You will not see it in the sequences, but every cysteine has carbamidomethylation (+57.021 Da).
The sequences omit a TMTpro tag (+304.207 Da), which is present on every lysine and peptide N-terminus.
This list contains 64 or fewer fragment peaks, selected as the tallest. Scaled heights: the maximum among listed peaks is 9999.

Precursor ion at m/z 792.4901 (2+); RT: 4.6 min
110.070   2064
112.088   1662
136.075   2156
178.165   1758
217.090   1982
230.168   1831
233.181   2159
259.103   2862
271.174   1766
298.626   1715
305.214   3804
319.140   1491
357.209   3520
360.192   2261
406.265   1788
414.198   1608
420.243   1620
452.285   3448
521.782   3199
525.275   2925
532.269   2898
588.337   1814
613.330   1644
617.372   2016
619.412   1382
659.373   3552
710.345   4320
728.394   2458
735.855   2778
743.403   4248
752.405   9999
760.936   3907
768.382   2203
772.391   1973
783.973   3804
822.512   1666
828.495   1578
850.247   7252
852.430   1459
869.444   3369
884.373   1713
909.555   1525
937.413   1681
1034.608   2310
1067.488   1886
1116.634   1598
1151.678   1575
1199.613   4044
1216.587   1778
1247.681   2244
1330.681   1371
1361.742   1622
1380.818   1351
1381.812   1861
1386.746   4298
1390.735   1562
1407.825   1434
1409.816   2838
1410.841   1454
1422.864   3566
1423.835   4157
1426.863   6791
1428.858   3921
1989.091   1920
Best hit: FITRPDVK
Chance of being right: 0.85
Runners-up: none
Modified residues: only the fixed ones | Chemical formula: C61[13C]14H124N14[15N]4O18 | Bond coverage: 3 of 7 | Protein's organism: Homo sapiens | Observed mass: 1582.966 Da
Peak annotations:
immonium R-NH3	112.088
cleaved tag	305.214
b1	452.285
parent-NH3^2+	783.973
b4	822.512
b6	1034.608
b7-NH3	1116.634

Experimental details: Taxon: Homo sapiens. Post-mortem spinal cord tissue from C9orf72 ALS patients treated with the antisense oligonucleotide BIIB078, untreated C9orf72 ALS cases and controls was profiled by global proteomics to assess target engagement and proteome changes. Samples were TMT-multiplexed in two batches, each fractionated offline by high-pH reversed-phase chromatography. Recorded for this sample: run type: fraction series; material: spinal cord tissue; extract: high-pH reversed-phase peptide fraction; fraction: 25. The proteins were cleaved with trypsin. The measurements used Orbitrap Astral as the mass spectrometer and HCD for fragmentation.